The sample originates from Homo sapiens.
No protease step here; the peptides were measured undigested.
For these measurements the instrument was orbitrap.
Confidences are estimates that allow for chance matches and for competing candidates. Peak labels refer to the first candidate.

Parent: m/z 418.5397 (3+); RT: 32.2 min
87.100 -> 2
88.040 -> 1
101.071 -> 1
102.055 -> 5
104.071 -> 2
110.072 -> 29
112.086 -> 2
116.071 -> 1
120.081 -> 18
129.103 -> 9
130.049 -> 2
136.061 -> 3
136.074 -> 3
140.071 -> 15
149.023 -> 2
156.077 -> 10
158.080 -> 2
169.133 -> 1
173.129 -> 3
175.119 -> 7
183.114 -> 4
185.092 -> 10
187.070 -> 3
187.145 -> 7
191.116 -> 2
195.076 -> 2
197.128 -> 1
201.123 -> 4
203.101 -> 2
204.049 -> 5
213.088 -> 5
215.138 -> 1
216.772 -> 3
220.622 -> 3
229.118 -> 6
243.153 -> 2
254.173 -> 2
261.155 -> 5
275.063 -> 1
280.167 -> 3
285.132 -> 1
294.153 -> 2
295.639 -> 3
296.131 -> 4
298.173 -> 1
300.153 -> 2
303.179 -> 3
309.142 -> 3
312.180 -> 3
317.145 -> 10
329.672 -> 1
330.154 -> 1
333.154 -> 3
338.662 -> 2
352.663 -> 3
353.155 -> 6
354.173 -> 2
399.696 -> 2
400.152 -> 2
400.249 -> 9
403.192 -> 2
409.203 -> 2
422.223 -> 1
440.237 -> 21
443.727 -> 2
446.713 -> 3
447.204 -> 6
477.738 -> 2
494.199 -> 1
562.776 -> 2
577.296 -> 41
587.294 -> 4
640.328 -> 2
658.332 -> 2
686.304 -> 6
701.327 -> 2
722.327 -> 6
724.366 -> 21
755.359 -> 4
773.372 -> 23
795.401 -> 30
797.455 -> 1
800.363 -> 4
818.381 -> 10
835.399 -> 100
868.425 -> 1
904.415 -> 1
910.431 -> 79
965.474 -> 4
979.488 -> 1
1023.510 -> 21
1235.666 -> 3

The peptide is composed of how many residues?
It contains 10 residues.

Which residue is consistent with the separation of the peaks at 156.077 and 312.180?
The difference is 156.103, which corresponds to arginine (R), residue mass 156.101.

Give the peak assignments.
156.077 y1 +H, 312.180 y2 +R, 440.237 y3 +Q, 220.622 y3 2+, 577.296 y4 +H, 724.366 y5 +F, 795.401 y6 +A, 910.431 y7 +D, 1023.510 y8 +I, 422.223 y3-H2O, 354.173 y5-NH3 2+, 446.713 y7-H2O 2+, 447.204 y7-NH3 2+, 213.088 b2-H2O, 102.055 a1, 203.101 a2, 187.070 int. DA, 187.145 int. TI-CO, 197.128 int. TI-H2O, 201.123 int. ID-CO, 215.138 int. TI, 229.118 int. ID, 285.132 int. FH, 300.153 int. IDA, 88.040 imm D, 101.071 imm Q, 110.072 imm H, 112.086 imm R-NH3, 120.081 imm F

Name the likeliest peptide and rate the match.
ETIDAFHQRH
Assignment confidence: almost certain

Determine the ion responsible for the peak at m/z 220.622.
m/z 220.622 is identified as y3 2+, representing the last 3 residues (QRH), charge 2+.

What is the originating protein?
FYVE, RhoGEF and PH domain-containing protein 4 (FGD4, Q96M96), residues 518 to 527.

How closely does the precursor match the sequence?
From the calculated m/z, 418.5389, an error of +1.9 ppm follows.

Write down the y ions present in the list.
y1, y2, y3, y4, y5, y6, y7 and y8.